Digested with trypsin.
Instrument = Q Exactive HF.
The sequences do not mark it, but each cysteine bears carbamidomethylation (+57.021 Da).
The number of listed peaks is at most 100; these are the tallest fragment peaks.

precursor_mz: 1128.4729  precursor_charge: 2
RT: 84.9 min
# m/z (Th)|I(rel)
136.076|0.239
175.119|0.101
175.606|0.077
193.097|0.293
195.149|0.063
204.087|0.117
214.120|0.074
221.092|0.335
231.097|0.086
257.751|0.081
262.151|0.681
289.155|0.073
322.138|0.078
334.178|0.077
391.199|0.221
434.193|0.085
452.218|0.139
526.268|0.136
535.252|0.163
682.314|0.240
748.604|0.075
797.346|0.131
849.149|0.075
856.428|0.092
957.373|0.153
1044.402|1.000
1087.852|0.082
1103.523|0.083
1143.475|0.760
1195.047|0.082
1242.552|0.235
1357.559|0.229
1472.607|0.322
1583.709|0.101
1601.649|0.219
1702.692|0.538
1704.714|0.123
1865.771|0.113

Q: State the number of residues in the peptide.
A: A total of 20 residues.

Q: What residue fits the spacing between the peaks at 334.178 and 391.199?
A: The spacing of 57.021 matches glycine (G), whose residue mass is 57.021.

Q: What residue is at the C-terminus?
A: R, that is, arginine.

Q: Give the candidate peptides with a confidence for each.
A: {"GYLGYTEDDVVSCDFTGDSR": "almost certain"}

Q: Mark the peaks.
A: y1 175.12, y2 262.15, y4 434.19, y5 535.25, y6 682.31, y7 797.35, y8 957.37, y9 1044.40, y10 1143.48, y11 1242.55, y12 1357.56, y13 1472.61, y14 1601.65, y15 1702.69, y16 1865.77, b2 221.09, b3 334.18, b4 391.20, a2 193.10, internal TE 231.10, internal GYT 322.14, imm Y 136.08